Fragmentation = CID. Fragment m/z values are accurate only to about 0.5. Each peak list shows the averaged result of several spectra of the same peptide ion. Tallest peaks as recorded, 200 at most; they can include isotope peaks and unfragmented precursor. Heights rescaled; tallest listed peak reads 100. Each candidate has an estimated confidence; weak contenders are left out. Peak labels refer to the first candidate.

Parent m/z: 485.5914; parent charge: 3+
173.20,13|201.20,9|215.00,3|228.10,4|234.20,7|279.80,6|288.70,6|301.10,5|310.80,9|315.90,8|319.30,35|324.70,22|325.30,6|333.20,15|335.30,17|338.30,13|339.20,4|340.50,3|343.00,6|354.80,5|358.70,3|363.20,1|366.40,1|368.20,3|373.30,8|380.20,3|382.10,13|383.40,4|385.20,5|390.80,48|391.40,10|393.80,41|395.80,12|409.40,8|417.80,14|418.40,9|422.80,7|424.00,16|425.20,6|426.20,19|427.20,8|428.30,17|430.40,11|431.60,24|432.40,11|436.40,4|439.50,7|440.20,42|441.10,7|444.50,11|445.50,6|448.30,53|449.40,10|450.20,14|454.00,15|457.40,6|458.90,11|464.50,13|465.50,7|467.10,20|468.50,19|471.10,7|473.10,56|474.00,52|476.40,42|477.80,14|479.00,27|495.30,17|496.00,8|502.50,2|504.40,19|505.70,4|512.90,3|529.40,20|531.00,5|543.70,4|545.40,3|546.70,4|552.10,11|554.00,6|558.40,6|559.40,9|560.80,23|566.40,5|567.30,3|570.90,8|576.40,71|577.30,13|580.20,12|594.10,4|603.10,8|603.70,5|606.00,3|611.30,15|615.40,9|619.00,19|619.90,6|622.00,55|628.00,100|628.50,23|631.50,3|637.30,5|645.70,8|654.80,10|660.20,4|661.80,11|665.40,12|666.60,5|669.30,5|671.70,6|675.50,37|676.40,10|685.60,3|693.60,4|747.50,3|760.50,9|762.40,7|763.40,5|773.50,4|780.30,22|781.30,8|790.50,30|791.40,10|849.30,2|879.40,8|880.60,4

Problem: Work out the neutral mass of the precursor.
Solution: With 1.00728 as the proton mass, (m/z − 1.00728) × 3 = 1453.752 Da.

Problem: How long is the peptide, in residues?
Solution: Number of residues: 13.

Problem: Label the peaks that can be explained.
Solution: y2 +SK = 234.20; y3 +T = 335.30; y4 +L = 448.30; y5 +Q = 576.40; y6 +V = 675.50; y6²⁺ = 338.30; y7 +D = 790.50; y7²⁺ = 395.80; y10²⁺ +HNV = 570.90; y11²⁺ +N = 628.00; b2 +SL = 201.20; b5 +NHN = 566.40; b6 +V = 665.40; b6²⁺ = 333.20; b7²⁺ +D = 390.80; b8 +V = 879.40; b8²⁺ = 440.20; b9²⁺ +Q = 504.40; b10²⁺ +L = 560.80; b11²⁺ +T = 611.30; b12²⁺ +S = 654.80; y5-H2O = 558.40; y5-NH3 = 559.40; a2 = 173.20; y4+i = 449.40; y5+i = 577.30; b6+i = 666.60; y6+i = 676.40; y7+i = 791.40; b8+i = 880.60

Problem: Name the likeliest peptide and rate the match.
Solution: SLNHNVDVQLTSK [very high, 99%]

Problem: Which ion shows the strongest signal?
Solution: mz=628.00; ion=y11²⁺; description=the last 11 residues (NHNVDVQLTSK), charge 2+

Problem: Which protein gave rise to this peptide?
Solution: Nucleoporin nup184 (nup184, Q9P7M8), residues 981 to 993.

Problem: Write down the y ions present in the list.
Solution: y2, y3, y4, y5, y6, y7, y10 and y11.

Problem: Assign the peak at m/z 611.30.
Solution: For m/z 611.30, the assignment is b11²⁺: the first 11 residues (SLNHNVDVQLT), charge 2+.